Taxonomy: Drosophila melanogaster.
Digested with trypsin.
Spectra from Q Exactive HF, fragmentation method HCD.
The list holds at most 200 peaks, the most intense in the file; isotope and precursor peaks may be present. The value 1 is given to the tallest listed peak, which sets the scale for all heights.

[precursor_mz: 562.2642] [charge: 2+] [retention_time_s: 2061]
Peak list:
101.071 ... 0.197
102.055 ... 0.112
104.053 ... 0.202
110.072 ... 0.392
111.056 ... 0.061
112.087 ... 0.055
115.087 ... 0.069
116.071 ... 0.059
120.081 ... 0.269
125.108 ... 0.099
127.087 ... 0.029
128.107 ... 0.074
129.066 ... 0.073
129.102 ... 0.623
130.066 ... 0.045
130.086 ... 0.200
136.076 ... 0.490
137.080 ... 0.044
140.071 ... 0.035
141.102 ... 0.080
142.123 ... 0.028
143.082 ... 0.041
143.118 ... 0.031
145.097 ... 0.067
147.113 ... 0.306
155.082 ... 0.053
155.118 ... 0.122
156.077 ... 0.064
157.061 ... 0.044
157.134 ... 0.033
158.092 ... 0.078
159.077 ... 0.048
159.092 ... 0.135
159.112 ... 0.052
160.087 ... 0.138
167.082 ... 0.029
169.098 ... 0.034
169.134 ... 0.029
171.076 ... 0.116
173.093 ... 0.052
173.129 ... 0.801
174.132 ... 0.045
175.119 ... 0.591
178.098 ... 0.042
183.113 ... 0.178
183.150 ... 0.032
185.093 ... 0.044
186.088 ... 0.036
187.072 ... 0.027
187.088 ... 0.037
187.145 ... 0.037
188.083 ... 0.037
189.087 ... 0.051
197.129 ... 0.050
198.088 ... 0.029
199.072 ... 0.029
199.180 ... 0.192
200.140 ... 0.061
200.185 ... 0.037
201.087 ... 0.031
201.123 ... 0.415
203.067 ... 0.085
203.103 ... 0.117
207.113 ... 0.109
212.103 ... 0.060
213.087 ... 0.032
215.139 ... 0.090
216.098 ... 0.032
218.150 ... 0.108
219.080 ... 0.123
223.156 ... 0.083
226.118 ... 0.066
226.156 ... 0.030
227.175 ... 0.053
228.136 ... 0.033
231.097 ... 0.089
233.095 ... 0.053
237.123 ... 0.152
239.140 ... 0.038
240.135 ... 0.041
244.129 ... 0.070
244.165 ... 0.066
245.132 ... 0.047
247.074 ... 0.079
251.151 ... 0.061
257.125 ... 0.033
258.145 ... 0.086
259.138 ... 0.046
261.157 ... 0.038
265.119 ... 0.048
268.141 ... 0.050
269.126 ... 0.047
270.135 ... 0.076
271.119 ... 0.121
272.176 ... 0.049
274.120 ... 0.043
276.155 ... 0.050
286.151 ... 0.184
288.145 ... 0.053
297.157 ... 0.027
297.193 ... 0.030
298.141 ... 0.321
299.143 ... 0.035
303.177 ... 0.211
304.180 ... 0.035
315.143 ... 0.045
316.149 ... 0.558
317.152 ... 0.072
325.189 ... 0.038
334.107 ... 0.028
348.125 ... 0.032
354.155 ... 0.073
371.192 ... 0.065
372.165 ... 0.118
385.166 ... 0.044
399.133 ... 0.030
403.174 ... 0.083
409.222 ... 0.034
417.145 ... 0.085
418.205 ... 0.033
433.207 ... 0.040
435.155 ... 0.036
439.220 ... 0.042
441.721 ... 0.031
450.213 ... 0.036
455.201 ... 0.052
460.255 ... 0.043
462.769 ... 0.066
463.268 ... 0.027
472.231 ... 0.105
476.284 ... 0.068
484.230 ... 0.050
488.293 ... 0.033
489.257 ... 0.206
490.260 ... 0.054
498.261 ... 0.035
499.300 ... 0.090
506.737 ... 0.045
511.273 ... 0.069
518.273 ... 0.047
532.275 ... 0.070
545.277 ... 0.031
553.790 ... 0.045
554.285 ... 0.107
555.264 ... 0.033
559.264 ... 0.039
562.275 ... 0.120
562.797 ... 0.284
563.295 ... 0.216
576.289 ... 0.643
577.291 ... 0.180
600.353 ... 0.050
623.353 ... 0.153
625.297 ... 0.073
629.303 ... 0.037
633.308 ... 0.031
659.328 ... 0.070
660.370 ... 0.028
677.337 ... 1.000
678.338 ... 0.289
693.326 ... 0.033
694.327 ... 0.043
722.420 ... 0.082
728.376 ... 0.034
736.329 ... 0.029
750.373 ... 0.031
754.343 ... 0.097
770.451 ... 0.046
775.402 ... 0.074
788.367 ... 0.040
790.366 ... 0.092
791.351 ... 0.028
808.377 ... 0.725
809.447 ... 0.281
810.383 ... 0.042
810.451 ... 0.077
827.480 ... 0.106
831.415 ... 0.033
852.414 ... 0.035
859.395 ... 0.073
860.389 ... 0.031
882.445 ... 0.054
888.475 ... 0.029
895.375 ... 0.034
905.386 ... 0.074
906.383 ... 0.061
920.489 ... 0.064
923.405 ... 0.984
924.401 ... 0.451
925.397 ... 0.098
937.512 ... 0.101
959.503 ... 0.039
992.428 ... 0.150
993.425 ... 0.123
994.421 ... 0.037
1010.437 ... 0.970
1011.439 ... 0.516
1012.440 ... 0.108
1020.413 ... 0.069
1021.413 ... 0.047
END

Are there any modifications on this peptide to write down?
The answer is no.

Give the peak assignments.
175.119: y1; 303.177: y2; 489.257: y3; 576.289: y4; 677.337: y5; 808.377: y6; 923.405: y7; 1010.437: y8; 201.123: b2; 316.149: b3; 158.092: y1-NH3; 286.151: y2-NH3; 472.231: y3-NH3; 559.264: y4-NH3; 659.328: y5-H2O; 790.366: y6-H2O; 791.351: y6-NH3; 905.386: y7-H2O; 992.428: y8-H2O; 183.113: b2-H2O; 298.141: b3-H2O; 173.129: a2; 171.076: int(TS-H2O); 189.087: int(TS); 203.067: int(SD); 219.080: int(DM-CO); 233.095: int(MT); 247.074: int(DM); 274.120: int(SW); 315.143: int(WQ); 334.107: int(SDM); 348.125: int(DMT); 435.155: int(SDMT); 101.071: imm Q; 104.053: imm M; 112.087: imm R-NH3; 159.092: imm W; 174.132: a2 M+1; 299.143: b3-H2O M+1; 304.180: y2 M+1; 317.152: b3 M+1; 490.260: y3 M+1; 577.291: y4 M+1; 678.338: y5 M+1; 906.383: y7-H2O M+1; 924.401: y7 M+1; 925.397: y7 M+2; 993.425: y8-H2O M+1; 994.421: y8-H2O M+2; 1011.439: y8 M+1; 1012.440: y8 M+2

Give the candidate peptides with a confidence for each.
LSDMTSWQR, confident, 99%

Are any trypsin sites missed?
Zero.